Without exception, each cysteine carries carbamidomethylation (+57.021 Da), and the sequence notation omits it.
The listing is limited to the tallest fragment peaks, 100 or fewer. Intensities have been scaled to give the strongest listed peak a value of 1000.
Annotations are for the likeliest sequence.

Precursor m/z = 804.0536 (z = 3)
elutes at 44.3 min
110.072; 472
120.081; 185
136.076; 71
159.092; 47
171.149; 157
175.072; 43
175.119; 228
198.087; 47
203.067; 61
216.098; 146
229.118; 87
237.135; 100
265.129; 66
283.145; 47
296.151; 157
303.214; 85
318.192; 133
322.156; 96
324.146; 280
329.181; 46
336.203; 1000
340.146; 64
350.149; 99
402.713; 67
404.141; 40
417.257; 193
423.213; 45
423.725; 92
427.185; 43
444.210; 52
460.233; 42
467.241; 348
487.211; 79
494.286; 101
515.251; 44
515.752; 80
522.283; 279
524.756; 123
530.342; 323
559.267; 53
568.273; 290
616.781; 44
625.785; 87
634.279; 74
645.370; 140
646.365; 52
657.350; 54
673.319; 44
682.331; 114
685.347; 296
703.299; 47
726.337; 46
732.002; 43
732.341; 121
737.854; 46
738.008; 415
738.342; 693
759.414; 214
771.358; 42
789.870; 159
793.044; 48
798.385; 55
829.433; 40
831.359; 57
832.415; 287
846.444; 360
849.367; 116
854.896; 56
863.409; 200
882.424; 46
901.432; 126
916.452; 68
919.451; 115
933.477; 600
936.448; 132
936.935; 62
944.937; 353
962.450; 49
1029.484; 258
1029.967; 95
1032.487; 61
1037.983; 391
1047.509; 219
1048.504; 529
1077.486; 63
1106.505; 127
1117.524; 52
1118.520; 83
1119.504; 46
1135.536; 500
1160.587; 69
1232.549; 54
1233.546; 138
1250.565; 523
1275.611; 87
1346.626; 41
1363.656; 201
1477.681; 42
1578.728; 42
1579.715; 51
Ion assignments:
175.119  y1 +R
303.214  y2 +K
417.257  y3 +N
530.342  y4 +I
645.370  y5 +D
759.414  y6 +N
846.444  y7 +S
423.725  y7^2
933.477  y8 +S
467.241  y8^2
1048.504  y9 +N(deam)
524.756  y9^2
1135.536  y10 +S
568.273  y10^2
1250.565  y11 +D
625.785  y11^2
1363.656  y12 +L
682.331  y12^2
1578.728  y14 +SQ
789.870  y14^2
863.409  y15^2 +F
944.937  y16^2 +Y
1037.983  y17^2 +W
1106.505  y18^2 +H
738.008  y18^3
336.203  b3 +VVH
522.283  b4 +W
685.347  b5 +Y
832.415  b6 +F
919.451  b7 +S
1047.509  b8 +Q
1160.587  b9 +L
1275.611  b10 +D
1477.681  b12 +SN(deam)
1118.520  b19^2
916.452  y8-NH3
1117.524  y10-H2O
559.267  y10-H2O^2
1232.549  y11-H2O
1233.546  y11-NH3
616.781  y11-H2O^2
1346.626  y12-NH3
854.896  y15-NH3^2
318.192  b3-H2O
901.432  b7-H2O
515.251  b8-H2O^2
673.319  b11-NH3^2
171.149  a2
494.286  a4
657.350  a5
798.385  precursor-NH3^3
175.072  int(SS)
198.087  int(SQ-H2O)
203.067  int(DS)
216.098  int(SQ)
229.118  int(LD)
237.135  int(VH)
296.151  int(HW-CO)
322.156  int(WY-CO)
324.146  int(HW)
329.181  int(SQL)
350.149  int(WY)
404.141  int(N(deam)SSN)
423.213  int(VHW)
444.210  int(SQLD)
487.211  int(HWY)
634.279  int(HWYF)
110.072  imm H
120.081  imm F
136.076  imm Y
159.092  imm W
738.342  y18^3+i
Call: VVHWYFSQLDSN(deam)SSNDINKR
Confidence in the match: 0.99
Alternatives: n/a
PTMs: deamidation on N12; Chemical formula: C106H156N30O35; Intensity explained: 87%; Order not fixed by the main ion series: none

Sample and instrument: This sample is of Homo sapiens origin. Cleaved with trypsin. Method used for fragmentation: HCD.